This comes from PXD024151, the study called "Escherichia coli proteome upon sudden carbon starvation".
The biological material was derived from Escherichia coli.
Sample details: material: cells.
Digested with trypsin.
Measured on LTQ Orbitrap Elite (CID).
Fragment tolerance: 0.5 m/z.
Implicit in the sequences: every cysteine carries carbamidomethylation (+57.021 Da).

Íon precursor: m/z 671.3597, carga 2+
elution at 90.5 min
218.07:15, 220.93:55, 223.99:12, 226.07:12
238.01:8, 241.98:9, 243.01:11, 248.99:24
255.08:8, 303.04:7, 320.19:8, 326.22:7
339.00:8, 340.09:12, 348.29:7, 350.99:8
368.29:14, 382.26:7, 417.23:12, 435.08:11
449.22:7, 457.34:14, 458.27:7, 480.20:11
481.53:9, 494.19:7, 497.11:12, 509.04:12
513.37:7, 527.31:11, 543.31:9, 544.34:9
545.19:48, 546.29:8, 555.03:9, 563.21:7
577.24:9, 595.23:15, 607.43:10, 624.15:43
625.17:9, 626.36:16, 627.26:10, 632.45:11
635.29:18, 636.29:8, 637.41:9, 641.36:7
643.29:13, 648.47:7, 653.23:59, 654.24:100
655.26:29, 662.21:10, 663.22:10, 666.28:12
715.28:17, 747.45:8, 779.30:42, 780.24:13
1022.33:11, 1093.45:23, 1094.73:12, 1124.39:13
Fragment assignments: 218.07 is y2, 494.19 is y4, 595.23 is y5, 666.28 is y6, 779.30 is y7, 1022.33 is y9, 1093.45 is y10, 248.99 is b2, 320.19 is b3, 435.08 is b4, 563.21 is b5, 747.45 is b7, 1124.39 is b10, 303.04 is b3-17, 545.19 is b5-18, 220.93 is a2, 662.21 is prec-18^2+, 780.24 is y7 13C
Putative IDs:
  TFADKLATFEAK 99%
Mass error: +5.4 ppm; Share of listed intensity explained: 33%; Cleavages seen: 8 of 11; Neutral mass: 1340.705 Da; Order taken from the database: T1-F2, F9-E10, A11-K12